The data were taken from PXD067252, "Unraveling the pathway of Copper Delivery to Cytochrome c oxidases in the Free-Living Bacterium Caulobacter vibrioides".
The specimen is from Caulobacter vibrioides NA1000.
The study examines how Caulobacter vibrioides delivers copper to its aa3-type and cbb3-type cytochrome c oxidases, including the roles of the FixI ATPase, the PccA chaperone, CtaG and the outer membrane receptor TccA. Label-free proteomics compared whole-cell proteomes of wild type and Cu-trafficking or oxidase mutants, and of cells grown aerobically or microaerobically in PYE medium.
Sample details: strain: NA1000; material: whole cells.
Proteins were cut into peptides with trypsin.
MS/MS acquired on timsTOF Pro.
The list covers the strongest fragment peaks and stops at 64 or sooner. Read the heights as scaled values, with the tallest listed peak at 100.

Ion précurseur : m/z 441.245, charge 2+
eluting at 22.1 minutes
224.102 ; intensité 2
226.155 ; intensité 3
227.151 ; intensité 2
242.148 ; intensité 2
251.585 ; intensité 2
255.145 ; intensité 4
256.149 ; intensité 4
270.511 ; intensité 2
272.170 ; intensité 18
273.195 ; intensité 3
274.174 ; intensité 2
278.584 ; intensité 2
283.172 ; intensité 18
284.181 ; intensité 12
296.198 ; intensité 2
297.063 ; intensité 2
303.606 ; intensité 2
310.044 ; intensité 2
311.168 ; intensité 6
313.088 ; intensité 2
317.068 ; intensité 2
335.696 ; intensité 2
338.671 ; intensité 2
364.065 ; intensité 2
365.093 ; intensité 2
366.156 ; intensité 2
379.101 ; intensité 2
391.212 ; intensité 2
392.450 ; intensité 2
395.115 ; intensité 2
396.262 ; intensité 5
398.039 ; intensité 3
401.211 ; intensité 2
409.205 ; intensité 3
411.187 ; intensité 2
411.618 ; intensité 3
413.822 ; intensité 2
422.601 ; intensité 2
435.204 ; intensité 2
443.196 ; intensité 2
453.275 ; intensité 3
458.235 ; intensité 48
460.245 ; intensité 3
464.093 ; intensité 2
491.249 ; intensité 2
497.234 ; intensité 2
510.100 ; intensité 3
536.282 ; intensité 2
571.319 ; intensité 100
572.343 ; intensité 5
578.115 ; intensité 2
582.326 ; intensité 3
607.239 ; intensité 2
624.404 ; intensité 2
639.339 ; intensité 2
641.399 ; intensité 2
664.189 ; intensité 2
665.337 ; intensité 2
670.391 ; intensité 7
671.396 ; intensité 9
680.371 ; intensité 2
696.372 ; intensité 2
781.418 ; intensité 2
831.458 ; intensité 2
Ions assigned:
ion	m/z
y5+	571.319
y4+	458.235
y2+	272.170
y6+	670.391
b4+	311.168
y2-NH3+	255.145
y6++	335.696
y3+	401.211
int(T(-h2o)VL)	296.198
Sequence: GAT(-h2o)VLGEPR
Posterior probability: 85%
Modified residues: dehydration on T3; Calculated mass: 880.4767 Da; Bond coverage: 5 of 8; Source protein: Methylmalonyl CoA epimerase (CCNA_02011, A0A0H3C7Z1)